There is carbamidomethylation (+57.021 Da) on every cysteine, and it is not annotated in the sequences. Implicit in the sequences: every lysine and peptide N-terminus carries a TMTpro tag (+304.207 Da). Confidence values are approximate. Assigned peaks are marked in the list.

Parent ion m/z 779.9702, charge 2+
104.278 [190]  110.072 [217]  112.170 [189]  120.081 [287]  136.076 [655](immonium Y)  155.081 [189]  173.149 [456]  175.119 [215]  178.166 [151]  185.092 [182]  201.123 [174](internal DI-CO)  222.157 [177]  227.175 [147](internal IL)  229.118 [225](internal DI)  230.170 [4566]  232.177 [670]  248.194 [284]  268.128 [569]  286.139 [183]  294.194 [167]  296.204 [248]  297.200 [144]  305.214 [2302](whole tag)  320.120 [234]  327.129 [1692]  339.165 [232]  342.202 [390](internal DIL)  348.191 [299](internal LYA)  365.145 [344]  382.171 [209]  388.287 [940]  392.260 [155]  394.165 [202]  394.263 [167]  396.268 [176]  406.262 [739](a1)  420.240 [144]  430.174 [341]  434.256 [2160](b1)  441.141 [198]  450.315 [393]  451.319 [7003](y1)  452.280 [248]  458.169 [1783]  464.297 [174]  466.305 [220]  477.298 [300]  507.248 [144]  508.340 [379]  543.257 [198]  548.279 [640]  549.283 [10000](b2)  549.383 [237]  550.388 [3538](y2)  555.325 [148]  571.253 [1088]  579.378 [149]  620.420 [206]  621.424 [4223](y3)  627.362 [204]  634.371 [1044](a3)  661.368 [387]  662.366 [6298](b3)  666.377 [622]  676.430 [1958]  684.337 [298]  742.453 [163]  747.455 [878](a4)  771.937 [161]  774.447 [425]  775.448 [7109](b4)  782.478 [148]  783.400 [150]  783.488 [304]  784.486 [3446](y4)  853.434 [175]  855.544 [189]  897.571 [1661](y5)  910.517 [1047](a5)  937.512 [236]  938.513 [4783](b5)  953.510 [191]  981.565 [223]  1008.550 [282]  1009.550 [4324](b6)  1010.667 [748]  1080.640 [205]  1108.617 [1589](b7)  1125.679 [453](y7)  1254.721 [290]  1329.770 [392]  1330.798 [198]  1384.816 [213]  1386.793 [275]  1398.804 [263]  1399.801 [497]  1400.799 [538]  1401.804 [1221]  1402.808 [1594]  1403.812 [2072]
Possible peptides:
* EDILYAVK [very high, 99%]
Modified residues: only the fixed ones | Chemical formula: C60[13C]14H121N11[15N]4O20 | Theoretical neutral mass: 1557.9263 Da | Error: -0.3 ppm | Intensity explained: 65% | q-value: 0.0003 | Residues the ladder does not order: none

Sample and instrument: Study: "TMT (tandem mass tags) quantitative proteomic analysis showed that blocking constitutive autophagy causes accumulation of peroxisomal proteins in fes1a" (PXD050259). Species sampled: Arabidopsis thaliana. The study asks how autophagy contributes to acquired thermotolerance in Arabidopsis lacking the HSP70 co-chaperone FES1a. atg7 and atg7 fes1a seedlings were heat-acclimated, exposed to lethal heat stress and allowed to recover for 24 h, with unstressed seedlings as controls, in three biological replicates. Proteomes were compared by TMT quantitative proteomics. Sample details: material: seedlings; medium: MS solid medium. The proteins had been digested by trypsin. Acquisition: HCD on Q Exactive HF.